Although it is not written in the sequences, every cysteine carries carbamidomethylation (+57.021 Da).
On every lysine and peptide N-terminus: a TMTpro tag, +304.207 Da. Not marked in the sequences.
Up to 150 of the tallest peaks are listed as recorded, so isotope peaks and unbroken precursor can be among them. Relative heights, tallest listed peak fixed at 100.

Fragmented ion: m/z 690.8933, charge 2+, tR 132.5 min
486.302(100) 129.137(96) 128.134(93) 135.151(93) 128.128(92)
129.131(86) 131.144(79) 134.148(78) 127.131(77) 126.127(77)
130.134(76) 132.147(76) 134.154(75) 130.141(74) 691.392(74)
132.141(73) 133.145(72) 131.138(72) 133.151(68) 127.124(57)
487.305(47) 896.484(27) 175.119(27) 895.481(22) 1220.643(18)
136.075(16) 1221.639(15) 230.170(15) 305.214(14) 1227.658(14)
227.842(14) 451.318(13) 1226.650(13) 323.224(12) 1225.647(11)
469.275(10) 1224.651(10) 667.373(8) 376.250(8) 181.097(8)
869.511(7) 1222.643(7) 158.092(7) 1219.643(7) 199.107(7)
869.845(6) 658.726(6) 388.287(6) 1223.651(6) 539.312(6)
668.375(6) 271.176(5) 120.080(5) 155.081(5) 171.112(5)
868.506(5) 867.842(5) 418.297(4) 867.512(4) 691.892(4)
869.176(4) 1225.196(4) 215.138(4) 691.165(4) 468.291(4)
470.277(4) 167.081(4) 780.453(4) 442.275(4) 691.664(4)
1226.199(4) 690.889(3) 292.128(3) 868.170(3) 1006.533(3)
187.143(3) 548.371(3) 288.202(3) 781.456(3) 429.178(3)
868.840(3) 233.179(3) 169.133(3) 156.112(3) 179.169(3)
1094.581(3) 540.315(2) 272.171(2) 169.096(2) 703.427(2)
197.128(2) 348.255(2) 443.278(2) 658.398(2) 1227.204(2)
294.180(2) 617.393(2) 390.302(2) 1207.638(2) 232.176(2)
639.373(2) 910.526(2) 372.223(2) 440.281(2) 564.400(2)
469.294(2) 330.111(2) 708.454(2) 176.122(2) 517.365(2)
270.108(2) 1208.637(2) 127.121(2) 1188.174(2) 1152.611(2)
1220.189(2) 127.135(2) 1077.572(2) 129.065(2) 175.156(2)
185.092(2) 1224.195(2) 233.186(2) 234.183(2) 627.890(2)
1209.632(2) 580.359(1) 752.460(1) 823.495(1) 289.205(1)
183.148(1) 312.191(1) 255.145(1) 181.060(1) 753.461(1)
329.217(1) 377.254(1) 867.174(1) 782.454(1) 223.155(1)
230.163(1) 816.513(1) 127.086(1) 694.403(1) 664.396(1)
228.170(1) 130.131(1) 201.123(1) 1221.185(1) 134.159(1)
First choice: AYQIDPTLR
Match probability: 0.99
Elemental formula: C56[13C]7H102N14[15N]2O18
Error: -0.9 ppm
Matched intensity: 78%
Bonds covered: 7 of 8
Protein: Activating signal cointegrator 1 complex subunit 3 (ASCC3, Q8N3C0)
Species: Homo sapiens
Neutral mass: 1379.772 Da
Residues whose order the peaks leave open: P6-T7
Annotation: y4+ 486.302 | reporter 129.137 | reporter 128.134 | reporter 135.151 | reporter 128.128 | reporter 129.131 | reporter 131.144 | reporter 134.148 | reporter 127.131 | reporter 126.127 | reporter 130.134 | reporter 132.147 | reporter 134.154 | reporter 130.141 | reporter 132.141 | reporter 133.145 | reporter 131.138 | reporter 133.151 | reporter 127.124 | y4+ M+1 487.305 | y1+ 175.119 | b5+ 895.481 | immonium Y 136.075 | whole tag 305.214 | y4-NH3+ 469.275 | b3+ 667.373 | b1+ 376.250 | y1-NH3+ 158.092 | b2+ 539.312 | b3+ M+1 668.375 | y2-NH3+ 271.176 | y4-H2O+ 468.291 | y4-NH3+ M+1 470.277 | b4+ 780.453 | parent++ 690.889 | y2+ 288.202 | b4+ M+1 781.456 | b2+ M+1 540.315 | a1+ 348.255 | internal PTL-H2O 294.180 | a3+ 639.373 | y3-NH3+ 372.223 | y4-H2O+ M+1 469.294 | y1+ M+1 176.122 | reporter 127.121 | reporter 127.135 | a4+ 752.460 | y2+ M+1 289.205 | internal PTL 312.191 | a4+ M+1 753.461 | b1+ M+1 377.254 | b4+ M+2 782.454 | reporter 130.131 | reporter 134.159

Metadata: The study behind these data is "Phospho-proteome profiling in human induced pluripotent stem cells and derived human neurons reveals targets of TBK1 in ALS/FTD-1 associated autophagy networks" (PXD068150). The analysed material came from Homo sapiens. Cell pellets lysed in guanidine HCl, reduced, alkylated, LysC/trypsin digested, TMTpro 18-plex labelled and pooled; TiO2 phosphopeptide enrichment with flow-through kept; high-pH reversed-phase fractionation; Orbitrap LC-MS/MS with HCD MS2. The sample: method: TMTpro 18-plex, Orbitrap HCD MS2. Digestion: trypsin. The peptide ions were fragmented by HCD.